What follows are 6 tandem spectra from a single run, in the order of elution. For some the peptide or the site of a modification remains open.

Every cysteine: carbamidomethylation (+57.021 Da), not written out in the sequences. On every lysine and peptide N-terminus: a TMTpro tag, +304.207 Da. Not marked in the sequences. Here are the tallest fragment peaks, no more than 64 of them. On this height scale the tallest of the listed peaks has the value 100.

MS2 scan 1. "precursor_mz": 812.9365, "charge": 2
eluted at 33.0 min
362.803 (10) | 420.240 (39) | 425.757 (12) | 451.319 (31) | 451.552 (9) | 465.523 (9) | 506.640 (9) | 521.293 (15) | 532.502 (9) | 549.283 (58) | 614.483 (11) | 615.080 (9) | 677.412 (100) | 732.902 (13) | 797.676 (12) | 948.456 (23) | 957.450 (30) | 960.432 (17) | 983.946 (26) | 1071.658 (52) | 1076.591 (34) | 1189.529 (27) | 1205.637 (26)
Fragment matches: 420.24 b1 | 451.32 y1 | 521.29 a2 | 549.28 b2 | 677.41 y3 | 948.46 b6 | 1076.59 y7 | 1205.64 y8
Proposed sequence: DEPNSTPEK
How sure: high, 95%
Bond coverage: 4 of 8; Protein match: Ribosomal L1 domain-containing protein 1 (RSL1D1, O76021); Residues: 101-109

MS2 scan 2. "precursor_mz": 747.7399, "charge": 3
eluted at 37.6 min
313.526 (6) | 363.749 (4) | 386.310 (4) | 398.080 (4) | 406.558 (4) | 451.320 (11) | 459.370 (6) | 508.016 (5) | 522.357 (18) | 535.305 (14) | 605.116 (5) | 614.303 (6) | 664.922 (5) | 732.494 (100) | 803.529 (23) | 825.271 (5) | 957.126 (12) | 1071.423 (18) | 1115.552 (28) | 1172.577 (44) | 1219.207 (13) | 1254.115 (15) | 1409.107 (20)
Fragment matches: 451.32 y1 | 522.36 y2 | 535.31 b2 | 732.49 y4 | 803.53 y5 | 1115.55 b8 | 1172.58 b9
Proposed sequence: ETPPAEGEGHEAPIAK
How sure: high, 90%
Bond coverage: 7 of 15; Protein match: SH3 and PX domain-containing protein 2A (SH3PXD2A, Q5TCZ1); Residues: 360-375

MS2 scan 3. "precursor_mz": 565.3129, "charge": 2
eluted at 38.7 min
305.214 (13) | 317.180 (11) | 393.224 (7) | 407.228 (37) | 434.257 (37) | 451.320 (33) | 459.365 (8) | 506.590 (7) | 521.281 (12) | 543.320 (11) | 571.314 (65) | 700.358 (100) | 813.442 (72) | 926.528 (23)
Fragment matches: 305.21 intact tag | 317.18 y3 | 407.23 b4^2 | 434.26 b1 | 543.32 a2 | 571.31 b2 | 700.36 b3 | 813.44 b4 | 926.53 b5
Proposed sequence: EHELLNA
How sure: high, 85%
Bond coverage: 5 of 6; Protein match: Islet cell autoantigen 1 (ICA1, Q05084); Residues: 477-483

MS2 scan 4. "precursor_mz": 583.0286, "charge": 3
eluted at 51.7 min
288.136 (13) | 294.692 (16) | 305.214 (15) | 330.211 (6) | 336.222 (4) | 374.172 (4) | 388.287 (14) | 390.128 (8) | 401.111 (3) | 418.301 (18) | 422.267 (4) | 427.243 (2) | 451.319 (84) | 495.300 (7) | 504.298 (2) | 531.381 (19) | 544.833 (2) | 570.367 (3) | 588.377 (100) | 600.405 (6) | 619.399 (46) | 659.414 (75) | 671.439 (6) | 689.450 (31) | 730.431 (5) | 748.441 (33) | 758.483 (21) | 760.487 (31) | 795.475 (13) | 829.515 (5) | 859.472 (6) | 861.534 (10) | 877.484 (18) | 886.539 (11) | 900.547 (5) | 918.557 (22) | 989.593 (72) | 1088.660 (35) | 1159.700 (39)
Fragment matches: nothing assigned
Proposed sequence: not identified

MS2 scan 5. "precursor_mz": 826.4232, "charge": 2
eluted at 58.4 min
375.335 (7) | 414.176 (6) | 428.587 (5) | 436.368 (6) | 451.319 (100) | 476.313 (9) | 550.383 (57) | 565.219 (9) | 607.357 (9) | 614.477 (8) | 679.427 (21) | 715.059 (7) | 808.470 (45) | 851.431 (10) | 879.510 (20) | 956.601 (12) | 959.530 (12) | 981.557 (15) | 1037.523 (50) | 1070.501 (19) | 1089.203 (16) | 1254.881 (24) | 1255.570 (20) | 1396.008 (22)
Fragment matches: nothing assigned
Proposed sequence: no reliable match

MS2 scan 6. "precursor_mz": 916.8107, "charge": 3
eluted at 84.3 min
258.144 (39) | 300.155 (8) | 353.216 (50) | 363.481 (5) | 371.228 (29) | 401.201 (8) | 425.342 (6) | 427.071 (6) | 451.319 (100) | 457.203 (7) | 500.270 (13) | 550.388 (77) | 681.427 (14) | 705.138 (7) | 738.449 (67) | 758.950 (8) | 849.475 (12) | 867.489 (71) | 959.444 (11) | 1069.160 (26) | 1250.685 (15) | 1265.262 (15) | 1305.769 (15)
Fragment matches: nothing assigned
Proposed sequence: unidentified

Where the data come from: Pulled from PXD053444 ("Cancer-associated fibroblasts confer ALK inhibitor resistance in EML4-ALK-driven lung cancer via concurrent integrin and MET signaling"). organism=Homo sapiens. Recorded for this sample: run type: fraction series; extract: whole proteome (no phospho-enrichment); tmt channels: vehicle (DMSO) or ALK inhibitor (AL1), monoculture or coculture with fibroblasts, 4 replicates each; fraction: 04. The peptides result from digestion with trypsin. The instrument used was Q Exactive.